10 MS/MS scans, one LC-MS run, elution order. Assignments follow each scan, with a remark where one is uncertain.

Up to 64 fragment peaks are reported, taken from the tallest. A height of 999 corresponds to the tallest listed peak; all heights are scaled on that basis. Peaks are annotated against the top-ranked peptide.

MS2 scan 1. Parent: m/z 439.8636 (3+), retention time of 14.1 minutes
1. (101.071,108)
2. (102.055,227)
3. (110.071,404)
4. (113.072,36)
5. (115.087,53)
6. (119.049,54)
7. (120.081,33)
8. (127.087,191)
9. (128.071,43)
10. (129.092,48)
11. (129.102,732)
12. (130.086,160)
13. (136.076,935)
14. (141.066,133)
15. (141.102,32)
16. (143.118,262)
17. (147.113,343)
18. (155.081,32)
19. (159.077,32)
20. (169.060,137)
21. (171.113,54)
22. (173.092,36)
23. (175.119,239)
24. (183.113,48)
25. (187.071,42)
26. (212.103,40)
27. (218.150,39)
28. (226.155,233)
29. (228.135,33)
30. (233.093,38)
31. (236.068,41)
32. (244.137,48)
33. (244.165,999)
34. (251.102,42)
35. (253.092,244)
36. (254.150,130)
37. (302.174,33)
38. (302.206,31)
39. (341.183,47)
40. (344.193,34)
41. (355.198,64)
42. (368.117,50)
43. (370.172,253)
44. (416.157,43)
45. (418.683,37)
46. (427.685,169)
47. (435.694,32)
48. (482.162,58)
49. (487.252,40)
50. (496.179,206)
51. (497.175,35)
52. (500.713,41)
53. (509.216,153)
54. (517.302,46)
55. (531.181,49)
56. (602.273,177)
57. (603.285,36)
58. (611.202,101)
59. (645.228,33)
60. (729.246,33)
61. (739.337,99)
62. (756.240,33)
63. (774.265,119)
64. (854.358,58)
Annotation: 147.113 [y1], 244.165 [y2], 487.252 [y4], 602.273 [y5], 739.337 [y6], 370.172 [y6++], 854.358 [y7], 427.685 [y7++], 509.216 [y8++], 187.071 [b2], 129.102 [y1-H2O], 130.086 [y1-NH3], 226.155 [y2-H2O], 355.198 [y3-H2O], 418.683 [y7-H2O++], 169.060 [b2-H2O], 102.055 [a1], 159.077 [a2], 143.118 [int. GI-CO], 171.113 [int. GI], 253.092 [int. DH], 368.117 [int. DHD], 416.157 [int. YDH], 482.162 [int. DHDN], 496.179 [int. HDNE], 531.181 [int. YDHD], 110.071 [immonium H], 136.076 [immonium Y]
Proposed peptide: EGIYDHDNEPK at M+1
Reliability: 99%
Modified residues: none
Chemical formula: C56H81N15O22
Calculated monoisotopic mass: 1315.5681 Da
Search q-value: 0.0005
Taxon: Phaeodactylum tricornutum
Observed mass: 1316.569 Da (M+1 peak)

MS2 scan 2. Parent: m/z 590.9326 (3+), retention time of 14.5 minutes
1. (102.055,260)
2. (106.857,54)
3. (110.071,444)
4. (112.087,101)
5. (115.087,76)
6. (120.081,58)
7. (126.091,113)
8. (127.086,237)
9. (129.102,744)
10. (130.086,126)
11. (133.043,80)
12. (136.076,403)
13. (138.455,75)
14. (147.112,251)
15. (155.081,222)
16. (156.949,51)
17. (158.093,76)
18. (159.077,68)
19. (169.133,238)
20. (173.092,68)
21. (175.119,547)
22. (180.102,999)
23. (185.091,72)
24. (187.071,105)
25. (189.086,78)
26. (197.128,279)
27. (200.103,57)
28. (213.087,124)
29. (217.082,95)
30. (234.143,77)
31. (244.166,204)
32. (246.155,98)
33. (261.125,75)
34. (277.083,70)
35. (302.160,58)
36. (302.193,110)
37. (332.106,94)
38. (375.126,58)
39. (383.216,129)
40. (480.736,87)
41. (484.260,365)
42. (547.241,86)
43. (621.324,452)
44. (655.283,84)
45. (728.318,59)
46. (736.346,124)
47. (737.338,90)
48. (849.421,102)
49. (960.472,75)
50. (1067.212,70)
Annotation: 175.119 [y1], 246.155 [y2], 383.216 [y3], 484.260 [y4], 621.324 [y5], 736.346 [y6], 849.421 [y7], 655.283 [y11++], 261.125 [b2], 158.093 [y1-NH3], 302.160 [y5-H2O++], 960.472 [y8-H2O], 480.736 [y8-H2O++], 197.128 [b2-CH4SO], 332.106 [int. TDD], 102.055 [immonium E], 110.071 [immonium H], 112.087 [immonium R-NH3]
Proposed peptide: LM[+15.9949]EATDDELDHTHAR at M+1
Reliability: 99%
Modified residues: oxidation on M2
Chemical formula: C71H112N22O29S
Calculated monoisotopic mass: 1768.7686 Da
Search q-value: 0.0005
Taxon: Phaeodactylum tricornutum
Observed mass: 1769.776 Da (M+1 peak)

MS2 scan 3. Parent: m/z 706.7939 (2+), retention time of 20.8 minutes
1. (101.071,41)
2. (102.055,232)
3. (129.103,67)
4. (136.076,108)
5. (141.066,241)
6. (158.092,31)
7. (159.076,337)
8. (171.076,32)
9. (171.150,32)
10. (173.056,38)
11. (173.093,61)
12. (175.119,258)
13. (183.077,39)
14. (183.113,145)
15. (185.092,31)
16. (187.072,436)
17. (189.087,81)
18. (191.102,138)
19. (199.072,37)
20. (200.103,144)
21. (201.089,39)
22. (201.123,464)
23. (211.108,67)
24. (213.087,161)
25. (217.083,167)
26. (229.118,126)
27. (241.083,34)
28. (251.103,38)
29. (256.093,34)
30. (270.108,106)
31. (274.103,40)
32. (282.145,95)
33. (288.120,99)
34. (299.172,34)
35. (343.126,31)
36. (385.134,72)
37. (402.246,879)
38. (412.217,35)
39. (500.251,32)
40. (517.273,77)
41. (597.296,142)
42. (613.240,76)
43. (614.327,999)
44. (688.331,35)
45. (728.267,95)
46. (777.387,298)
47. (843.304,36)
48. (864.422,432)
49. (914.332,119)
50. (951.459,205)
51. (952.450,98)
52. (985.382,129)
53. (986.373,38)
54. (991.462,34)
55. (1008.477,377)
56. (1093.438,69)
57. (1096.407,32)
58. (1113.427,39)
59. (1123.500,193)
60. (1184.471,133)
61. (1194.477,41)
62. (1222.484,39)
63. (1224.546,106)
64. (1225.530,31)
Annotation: 191.102 [y2], 613.240 [y6], 728.267 [y7], 843.304 [y8], 914.332 [y9], 985.382 [y10], 1113.427 [y11], 1184.471 [y12], 229.118 [b2], 1093.438 [b11], 1222.484 [b12], 173.093 [y2-H2O], 1096.407 [y11-NH3], 211.108 [b2-H2O], 282.145 [b3-H2O], 102.055 [a1], 201.123 [a2], 1194.477 [a12], 299.172 [int. VAQ], 101.071 [immonium Q]
Proposed peptide: EVAQAADDAAEETA + a sodium ion in place of a proton (+21.982 Da) (site open)
Reliability: 90%
Taxon: Phaeodactylum tricornutum
Observed mass: 1411.573 Da

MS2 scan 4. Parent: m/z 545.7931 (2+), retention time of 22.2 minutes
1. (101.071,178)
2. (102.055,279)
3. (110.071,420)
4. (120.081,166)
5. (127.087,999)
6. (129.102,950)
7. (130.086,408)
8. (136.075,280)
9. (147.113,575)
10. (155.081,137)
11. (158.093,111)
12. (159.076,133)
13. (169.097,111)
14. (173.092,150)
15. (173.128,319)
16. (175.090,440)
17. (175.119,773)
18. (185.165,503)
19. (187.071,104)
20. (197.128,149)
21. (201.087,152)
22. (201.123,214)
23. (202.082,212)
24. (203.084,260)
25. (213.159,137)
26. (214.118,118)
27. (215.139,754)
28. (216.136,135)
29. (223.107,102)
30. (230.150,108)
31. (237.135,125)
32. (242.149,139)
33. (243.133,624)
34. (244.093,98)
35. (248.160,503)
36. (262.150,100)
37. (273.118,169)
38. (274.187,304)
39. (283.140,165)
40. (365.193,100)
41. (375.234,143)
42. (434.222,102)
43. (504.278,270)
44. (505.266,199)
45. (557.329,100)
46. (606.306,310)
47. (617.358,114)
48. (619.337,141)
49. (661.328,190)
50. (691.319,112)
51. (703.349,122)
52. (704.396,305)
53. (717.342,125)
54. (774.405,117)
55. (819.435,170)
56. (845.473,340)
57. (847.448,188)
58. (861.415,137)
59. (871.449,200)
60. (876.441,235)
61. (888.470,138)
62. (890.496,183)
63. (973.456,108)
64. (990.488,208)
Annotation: 147.113 [y1], 248.160 [y2], 434.222 [y4], 505.266 [y5], 606.306 [y6], 847.448 [y8], 243.133 [b2], 129.102 [y1-H2O], 130.086 [y1-NH3], 230.150 [y2-H2O], 717.342 [y7-NH3], 215.139 [a2], 101.071 [immonium Q], 102.055 [immonium E]
Proposed peptide: LELQTAADTK at M+1
Reliability: 99%
Modified residues: none
Chemical formula: C46H80N12O18
Calculated monoisotopic mass: 1088.5714 Da
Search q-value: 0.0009
Taxon: Phaeodactylum tricornutum
Observed mass: 1089.572 Da (M+1 peak)

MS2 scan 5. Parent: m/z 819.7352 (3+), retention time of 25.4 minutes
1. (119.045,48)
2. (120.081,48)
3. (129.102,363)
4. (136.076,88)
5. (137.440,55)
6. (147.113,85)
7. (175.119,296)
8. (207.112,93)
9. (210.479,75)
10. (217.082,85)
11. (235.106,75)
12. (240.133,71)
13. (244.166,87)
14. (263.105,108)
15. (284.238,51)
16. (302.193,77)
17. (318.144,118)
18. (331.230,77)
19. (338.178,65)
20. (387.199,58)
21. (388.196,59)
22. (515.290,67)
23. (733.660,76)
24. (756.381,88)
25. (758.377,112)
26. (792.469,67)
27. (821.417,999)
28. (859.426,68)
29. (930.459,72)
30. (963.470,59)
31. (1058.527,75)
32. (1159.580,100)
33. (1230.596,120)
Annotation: 175.119 [y1], 387.199 [y3], 515.290 [y4], 758.377 [y7], 859.426 [y8], 930.459 [y9], 1058.527 [y11], 1159.580 [y12], 1230.596 [y13], 217.082 [b2], 756.381 [y16-NH3++]
Proposed peptide: TDEKPIEDAQVATGAATGGEKPDR at M+1
Reliability: 90%
Modified residues: none
Chemical formula: C101H166N30O41
Calculated monoisotopic mass: 2455.1827 Da
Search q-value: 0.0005
Taxon: Phaeodactylum tricornutum
Observed mass: 2456.184 Da (M+1 peak)

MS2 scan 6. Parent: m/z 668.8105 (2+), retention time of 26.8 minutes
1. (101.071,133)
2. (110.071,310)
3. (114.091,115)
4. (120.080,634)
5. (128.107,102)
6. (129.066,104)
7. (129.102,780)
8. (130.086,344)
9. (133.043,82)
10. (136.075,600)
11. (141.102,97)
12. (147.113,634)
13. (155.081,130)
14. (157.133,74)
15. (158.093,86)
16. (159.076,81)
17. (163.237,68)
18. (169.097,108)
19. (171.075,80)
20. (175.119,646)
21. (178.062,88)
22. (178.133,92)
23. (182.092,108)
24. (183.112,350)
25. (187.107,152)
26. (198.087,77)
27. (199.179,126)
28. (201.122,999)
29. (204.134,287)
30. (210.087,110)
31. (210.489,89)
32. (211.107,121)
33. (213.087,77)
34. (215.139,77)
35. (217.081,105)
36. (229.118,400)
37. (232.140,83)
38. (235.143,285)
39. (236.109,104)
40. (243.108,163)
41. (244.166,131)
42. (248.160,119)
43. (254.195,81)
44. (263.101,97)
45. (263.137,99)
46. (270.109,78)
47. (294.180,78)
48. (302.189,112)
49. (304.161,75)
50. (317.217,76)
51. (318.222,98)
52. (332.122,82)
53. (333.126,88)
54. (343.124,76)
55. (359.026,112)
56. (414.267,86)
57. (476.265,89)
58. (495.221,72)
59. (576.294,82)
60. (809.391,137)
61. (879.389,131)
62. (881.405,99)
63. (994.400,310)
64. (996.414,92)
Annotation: 147.113 [y1], 248.160 [y2], 476.265 [y4], 879.389 [y7], 994.400 [y8], 229.118 [b2], 129.102 [y1-H2O], 130.086 [y1-NH3], 211.107 [b2-H2O], 201.122 [a2], 101.071 [immonium Q], 133.043 [immonium C(cam)]
Proposed peptide: EVLDC[+57.0215]QDDLTK at M+1
Reliability: 99%
Modified residues: carbamidomethylation on C5
Chemical formula: C54H90N14O23S
Calculated monoisotopic mass: 1334.6024 Da
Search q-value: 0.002
Taxon: Phaeodactylum tricornutum
Observed mass: 1335.606 Da (M+1 peak)

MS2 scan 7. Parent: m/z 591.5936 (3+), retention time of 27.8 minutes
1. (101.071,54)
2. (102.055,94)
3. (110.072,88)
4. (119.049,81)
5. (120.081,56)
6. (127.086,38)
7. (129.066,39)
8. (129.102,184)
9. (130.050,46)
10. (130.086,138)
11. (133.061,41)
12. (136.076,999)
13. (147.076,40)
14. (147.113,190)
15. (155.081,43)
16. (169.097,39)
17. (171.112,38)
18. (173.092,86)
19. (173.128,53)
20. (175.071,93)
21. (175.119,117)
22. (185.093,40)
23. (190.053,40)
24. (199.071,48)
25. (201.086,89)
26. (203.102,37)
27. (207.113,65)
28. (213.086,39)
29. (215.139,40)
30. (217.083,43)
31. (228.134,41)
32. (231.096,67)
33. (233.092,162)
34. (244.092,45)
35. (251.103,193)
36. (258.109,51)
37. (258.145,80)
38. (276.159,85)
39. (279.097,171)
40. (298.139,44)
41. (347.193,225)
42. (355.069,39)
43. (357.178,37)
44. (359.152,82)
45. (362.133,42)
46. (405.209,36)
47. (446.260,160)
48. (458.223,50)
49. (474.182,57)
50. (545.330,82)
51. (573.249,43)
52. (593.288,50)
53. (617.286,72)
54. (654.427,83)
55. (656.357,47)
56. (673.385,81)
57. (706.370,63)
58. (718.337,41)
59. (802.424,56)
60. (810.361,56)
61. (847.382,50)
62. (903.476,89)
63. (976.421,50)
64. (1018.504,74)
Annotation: 175.119 [y1], 405.209 [y3], 617.286 [y5], 718.337 [y6], 847.382 [y7], 976.421 [y8], 298.139 [b3-H2O], 175.071 [a2], 102.055 [immonium E], 110.072 [immonium H]
Proposed peptide: DSLLDDHEETPDETR at M+1
Reliability: 90%
Modified residues: none
Chemical formula: C71H110N20O33
Calculated monoisotopic mass: 1770.7544 Da
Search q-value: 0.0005
Taxon: Phaeodactylum tricornutum
Observed mass: 1771.759 Da (M+1 peak)

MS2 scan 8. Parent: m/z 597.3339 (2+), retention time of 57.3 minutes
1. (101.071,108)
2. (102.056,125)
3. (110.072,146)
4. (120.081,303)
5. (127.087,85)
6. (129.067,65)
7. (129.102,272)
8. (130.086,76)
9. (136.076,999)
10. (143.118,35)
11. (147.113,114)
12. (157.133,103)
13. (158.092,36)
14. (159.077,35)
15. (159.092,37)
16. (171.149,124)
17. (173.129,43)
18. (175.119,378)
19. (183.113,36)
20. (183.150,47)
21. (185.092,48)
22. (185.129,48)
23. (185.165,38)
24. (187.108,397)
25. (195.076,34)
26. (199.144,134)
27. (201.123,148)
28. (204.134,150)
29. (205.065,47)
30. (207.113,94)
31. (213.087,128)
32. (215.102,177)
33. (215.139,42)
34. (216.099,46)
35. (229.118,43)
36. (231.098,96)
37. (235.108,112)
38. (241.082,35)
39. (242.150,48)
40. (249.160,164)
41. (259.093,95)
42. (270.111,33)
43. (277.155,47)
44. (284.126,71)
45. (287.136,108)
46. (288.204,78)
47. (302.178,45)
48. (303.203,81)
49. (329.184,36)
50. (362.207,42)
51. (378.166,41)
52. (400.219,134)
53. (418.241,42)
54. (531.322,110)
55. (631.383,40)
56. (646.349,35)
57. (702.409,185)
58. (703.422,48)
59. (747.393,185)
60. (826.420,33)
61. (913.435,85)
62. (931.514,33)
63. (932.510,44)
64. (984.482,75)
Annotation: 147.113 [y1], 204.134 [y2], 303.203 [y3], 631.383 [y6], 702.409 [y7], 215.102 [b2], 378.166 [b3], 129.102 [y1-H2O], 130.086 [y1-NH3], 187.108 [a2], 287.136 [int. ASQ], 329.184 [int. SQL], 400.219 [int. IASQ], 101.071 [immonium Q], 136.076 [immonium Y]
Proposed peptide: DVYIASQLVGK at M+1
Reliability: 99%
Modified residues: none
Chemical formula: C54H89N13O17
Calculated monoisotopic mass: 1191.6499 Da
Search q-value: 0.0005
Taxon: Phaeodactylum tricornutum
Observed mass: 1192.653 Da (M+1 peak)

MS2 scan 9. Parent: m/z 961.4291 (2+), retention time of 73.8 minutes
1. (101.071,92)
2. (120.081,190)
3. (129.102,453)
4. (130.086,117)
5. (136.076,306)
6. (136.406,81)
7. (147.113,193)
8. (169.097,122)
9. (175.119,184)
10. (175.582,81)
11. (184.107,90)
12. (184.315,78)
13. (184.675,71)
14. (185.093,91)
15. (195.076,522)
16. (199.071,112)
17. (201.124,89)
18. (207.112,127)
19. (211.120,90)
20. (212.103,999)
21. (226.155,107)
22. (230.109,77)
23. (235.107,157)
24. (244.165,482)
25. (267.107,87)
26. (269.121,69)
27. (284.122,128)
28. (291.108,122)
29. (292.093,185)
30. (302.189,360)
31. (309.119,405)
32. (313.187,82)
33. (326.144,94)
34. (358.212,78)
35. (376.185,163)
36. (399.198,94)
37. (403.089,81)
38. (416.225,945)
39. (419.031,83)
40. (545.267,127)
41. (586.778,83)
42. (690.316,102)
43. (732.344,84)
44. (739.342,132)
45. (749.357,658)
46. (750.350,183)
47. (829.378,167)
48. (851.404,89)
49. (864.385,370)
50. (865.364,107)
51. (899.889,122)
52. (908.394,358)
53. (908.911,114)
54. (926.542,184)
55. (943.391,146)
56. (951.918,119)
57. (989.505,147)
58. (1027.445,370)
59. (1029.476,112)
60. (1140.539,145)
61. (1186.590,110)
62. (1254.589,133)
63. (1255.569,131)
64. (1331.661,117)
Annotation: 175.119 [y1], 416.225 [y4], 545.267 [y5], 749.357 [y7], 864.385 [y8], 1027.445 [y9], 1140.539 [y10], 399.198 [y4-NH3], 951.918 [precursor-NH3++], 120.081 [immonium F], 136.076 [immonium Y]
Proposed peptide: GSESTGFNLYDGFEPSGR at M+2
Reliability: 90%
Modified residues: none
Chemical formula: C83H118N22O31
Calculated monoisotopic mass: 1918.8333 Da
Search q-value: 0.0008
Taxon: Phaeodactylum tricornutum
Observed mass: 1920.844 Da (M+2 peak)

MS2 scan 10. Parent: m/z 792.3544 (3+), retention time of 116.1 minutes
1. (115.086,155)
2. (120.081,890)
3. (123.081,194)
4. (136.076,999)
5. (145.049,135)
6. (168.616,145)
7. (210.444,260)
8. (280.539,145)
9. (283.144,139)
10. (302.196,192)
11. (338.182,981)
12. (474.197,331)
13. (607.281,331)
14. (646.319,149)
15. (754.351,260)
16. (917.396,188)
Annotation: 338.182 [y2], 607.281 [y5], 754.351 [y6], 474.197 [int. PFND], 120.081 [immonium F], 136.076 [immonium Y]
Proposed peptide: VSDELPFNDYFEYFGPDYR at M+2
Reliability: 60%
Observed mass: 2374.041 Da (M+2 peak)

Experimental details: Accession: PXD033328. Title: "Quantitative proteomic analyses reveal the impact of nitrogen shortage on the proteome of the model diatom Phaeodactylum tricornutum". Sample organism: Phaeodactylum tricornutum. 20 µg protein stacked in NuPAGE gel, in-gel trypsin digestion, tip-based strong cation exchange into 4 fractions, C18 desalting; nanoLC (Reprosil C18, 140 min gradient) on Q Exactive HF, data-dependent MS/MS. Recorded for this sample: strain: Pt1 CCMP2561; material: cells; time: 7 days. Enzyme: trypsin. Spectra from Q Exactive HF, fragmentation method HCD.